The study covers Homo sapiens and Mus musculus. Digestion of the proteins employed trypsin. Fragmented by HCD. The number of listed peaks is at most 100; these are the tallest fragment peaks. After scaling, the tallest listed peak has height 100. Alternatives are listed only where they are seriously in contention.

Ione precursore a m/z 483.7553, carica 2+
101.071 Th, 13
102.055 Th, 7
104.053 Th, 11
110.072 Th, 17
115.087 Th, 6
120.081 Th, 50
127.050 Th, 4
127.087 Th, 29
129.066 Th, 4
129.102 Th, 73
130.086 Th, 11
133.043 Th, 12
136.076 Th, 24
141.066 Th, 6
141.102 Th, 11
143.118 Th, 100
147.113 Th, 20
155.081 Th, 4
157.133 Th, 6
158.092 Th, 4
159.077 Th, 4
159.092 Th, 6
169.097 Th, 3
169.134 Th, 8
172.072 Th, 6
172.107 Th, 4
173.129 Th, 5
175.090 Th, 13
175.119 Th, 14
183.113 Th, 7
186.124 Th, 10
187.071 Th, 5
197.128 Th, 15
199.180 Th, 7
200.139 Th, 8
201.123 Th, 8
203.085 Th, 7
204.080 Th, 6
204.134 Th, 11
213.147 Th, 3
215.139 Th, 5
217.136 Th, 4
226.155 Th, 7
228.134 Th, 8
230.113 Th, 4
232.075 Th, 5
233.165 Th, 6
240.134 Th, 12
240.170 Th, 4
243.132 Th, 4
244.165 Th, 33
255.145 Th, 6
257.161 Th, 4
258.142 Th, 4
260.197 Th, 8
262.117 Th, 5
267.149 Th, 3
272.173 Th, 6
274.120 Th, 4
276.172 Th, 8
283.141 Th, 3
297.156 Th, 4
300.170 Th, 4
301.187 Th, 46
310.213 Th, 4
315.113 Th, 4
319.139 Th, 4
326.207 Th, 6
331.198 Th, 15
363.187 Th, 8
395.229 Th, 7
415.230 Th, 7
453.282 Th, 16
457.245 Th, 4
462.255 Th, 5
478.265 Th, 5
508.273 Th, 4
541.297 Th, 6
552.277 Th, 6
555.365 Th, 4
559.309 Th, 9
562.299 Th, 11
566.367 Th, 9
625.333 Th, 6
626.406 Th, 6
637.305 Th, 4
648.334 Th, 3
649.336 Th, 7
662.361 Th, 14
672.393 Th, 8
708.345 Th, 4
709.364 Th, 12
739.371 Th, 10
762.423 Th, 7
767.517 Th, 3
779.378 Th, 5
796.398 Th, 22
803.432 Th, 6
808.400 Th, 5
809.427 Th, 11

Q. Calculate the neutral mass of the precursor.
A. M = (m/z − 1.00728) × 2 = 965.496 Da.

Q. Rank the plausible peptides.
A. [+57.0215]-LGNFFSPK - strong

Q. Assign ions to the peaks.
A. 147.113 [y1 +K], 244.165 [y2 +P], 331.198 [y3 +S], 478.265 [y4 +F], 625.333 [y5 +F], 739.371 [y6 +N], 796.398 [y7 +G], 228.134 [b2 +[+57.0215]-LG], 129.102 [y1-H2O], 130.086 [y1-NH3], 226.155 [y2-H2O], 779.378 [y7-NH3], 143.118 [a1], 200.139 [a2], 319.139 [internal GNF], 120.081 [imm. F]